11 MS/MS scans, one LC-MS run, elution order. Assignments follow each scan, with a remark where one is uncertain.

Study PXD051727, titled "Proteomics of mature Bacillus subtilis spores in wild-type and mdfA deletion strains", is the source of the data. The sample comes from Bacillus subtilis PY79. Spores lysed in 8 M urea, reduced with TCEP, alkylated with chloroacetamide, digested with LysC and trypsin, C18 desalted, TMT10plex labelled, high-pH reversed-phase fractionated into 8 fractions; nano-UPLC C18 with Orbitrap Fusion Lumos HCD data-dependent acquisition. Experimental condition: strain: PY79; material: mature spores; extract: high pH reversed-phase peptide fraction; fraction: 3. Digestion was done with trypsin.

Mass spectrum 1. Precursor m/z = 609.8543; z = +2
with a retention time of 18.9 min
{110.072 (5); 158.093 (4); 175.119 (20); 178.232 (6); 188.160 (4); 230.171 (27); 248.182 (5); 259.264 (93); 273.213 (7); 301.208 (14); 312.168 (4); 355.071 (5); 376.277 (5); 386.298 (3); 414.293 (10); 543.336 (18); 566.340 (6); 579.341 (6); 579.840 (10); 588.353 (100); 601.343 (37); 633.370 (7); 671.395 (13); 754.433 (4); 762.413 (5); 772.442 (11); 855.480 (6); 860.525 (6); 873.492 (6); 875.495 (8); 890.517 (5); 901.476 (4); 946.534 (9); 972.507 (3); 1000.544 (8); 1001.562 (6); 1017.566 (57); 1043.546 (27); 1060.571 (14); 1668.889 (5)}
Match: unassigned

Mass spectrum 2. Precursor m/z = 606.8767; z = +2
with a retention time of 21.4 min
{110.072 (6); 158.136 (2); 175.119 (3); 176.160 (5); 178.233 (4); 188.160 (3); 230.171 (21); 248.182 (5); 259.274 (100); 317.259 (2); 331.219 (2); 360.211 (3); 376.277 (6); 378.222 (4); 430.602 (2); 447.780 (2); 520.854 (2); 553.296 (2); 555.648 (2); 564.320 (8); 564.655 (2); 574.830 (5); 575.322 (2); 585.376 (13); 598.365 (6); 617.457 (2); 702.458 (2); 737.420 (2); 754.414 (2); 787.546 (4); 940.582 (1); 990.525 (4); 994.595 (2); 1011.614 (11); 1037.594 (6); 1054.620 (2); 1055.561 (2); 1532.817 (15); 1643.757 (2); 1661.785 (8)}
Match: not identified

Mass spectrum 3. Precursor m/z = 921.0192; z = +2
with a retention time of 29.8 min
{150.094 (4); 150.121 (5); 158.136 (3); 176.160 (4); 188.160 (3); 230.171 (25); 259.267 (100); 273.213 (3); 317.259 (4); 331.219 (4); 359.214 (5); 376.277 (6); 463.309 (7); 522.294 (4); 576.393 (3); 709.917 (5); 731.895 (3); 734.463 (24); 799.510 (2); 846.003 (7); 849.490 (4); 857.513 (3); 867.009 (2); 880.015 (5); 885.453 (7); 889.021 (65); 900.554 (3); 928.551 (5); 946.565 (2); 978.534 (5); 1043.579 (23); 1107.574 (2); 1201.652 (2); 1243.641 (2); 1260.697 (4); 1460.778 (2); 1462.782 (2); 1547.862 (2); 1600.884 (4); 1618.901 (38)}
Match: (+229.16)-EM(+15.99)K(+229.16)EDGTLSK(+229.16) (good, 90%)
Ion assignments:
- prec-64^2, 889.021
- cleaved tag, 230.171
- y5, 734.463
- b5-64, 1043.579
- y2, 463.309
- y1, 376.277
- b4-64, 928.551
- b1, 359.214
- y7, 978.534
- y6, 849.490
- a1, 331.219
- y3, 576.393
- b3-64, 799.510
- b5, 1107.574
- b7-64, 1201.652

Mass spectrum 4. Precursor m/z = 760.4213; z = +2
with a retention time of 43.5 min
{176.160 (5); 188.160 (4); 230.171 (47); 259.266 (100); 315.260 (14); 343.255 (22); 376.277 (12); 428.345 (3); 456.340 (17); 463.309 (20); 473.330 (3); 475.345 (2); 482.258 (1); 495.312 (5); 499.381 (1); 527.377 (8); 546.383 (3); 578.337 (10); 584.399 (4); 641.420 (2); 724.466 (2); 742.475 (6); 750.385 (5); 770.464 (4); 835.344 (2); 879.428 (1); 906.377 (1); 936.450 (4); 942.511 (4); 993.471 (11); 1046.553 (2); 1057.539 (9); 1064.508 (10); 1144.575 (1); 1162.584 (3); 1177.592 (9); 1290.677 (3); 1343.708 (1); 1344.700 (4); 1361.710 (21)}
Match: (+229.16)-LLAGGEGDDSK(+229.16) (firm, 99%)
Ion assignments:
- cleaved tag, 230.171
- b1, 343.255
- y2, 463.309
- b2, 456.340
- a1, 315.260
- y1, 376.277
- y8, 993.471
- y9, 1064.508
- y3, 578.337
- b9, 1057.539
- y10, 1177.592
- b3, 527.377
- y5, 750.385
- b8, 942.511
- y7, 936.450
- b6, 770.464
- b4, 584.399
- a2, 428.345
- b5, 641.420
- a3, 499.381
- y6, 879.428
- b10, 1144.575

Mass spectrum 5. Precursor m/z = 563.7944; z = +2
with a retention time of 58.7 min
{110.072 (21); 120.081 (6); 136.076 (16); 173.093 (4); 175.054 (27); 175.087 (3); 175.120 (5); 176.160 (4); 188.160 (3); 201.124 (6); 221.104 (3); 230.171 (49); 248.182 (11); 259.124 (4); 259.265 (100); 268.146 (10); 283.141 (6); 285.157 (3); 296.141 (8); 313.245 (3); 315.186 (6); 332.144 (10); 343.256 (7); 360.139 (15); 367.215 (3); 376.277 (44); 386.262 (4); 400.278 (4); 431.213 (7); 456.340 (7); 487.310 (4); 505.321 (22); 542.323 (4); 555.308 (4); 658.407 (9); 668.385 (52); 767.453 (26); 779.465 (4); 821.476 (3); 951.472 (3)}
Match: (+229.16)-IDSIM(+15.99)M(+15.99)R (speculative, 30%)
Ion assignments:
- cleaved tag, 230.171
- b4, 658.407
- b1, 343.256
- y1, 175.120

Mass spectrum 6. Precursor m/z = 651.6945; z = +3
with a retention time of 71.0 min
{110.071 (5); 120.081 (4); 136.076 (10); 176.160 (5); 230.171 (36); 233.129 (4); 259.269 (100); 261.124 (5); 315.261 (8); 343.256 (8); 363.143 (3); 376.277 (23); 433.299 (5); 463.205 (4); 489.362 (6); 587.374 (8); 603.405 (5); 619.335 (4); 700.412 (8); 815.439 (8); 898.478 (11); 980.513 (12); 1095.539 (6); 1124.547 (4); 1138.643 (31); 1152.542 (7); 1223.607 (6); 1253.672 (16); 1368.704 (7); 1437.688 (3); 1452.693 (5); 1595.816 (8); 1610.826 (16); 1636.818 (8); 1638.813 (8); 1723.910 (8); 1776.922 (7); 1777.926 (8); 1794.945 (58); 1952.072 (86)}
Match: none found

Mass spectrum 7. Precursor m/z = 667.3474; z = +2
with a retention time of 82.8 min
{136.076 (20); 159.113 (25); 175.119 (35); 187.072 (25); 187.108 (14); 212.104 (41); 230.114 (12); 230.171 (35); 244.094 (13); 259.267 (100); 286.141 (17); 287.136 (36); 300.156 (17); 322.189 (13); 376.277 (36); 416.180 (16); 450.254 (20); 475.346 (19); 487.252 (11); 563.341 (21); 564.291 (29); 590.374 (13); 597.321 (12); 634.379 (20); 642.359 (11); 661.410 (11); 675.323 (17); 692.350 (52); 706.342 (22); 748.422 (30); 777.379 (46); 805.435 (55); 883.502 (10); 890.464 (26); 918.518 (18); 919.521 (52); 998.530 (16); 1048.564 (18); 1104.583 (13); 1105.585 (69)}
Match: no confident match

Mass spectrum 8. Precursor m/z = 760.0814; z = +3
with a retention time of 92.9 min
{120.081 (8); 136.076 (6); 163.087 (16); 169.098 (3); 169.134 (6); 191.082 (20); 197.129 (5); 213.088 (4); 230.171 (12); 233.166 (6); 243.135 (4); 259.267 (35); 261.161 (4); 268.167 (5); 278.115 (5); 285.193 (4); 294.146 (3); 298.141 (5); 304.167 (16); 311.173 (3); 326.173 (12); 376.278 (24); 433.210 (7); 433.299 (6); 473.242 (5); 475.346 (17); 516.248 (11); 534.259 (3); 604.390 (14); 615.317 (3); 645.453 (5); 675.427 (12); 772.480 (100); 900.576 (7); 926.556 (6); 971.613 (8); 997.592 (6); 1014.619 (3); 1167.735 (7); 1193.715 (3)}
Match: no confident match

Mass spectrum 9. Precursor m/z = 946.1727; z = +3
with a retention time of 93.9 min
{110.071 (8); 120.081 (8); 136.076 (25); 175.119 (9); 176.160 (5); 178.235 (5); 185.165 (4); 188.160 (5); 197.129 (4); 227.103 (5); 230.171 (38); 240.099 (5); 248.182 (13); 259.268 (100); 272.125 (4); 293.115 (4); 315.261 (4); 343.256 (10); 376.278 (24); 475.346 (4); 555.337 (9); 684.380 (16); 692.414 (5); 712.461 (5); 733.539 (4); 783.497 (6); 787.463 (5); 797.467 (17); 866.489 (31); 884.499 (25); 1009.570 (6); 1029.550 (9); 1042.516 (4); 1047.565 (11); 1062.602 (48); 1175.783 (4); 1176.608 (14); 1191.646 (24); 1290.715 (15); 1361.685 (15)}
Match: unassigned

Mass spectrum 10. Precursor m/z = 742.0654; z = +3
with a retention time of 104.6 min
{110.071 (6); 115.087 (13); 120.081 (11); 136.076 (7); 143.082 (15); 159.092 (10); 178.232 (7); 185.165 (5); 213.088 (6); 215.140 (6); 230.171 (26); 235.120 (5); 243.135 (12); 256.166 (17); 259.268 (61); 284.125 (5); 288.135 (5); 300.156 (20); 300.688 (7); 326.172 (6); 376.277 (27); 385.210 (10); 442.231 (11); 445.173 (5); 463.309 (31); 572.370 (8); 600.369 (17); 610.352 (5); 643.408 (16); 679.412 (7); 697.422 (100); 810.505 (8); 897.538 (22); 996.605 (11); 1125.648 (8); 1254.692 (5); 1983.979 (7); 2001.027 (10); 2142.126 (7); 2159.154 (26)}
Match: unidentified

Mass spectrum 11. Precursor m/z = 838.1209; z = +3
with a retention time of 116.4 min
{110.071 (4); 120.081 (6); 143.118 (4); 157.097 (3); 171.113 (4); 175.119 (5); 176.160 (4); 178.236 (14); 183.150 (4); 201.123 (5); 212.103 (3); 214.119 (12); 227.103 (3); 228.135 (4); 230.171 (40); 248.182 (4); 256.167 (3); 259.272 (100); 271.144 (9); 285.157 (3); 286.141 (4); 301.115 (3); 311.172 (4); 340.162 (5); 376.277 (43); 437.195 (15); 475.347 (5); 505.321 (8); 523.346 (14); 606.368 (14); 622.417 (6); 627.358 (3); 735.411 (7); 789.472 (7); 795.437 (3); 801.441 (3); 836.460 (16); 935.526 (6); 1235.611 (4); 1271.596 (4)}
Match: unidentified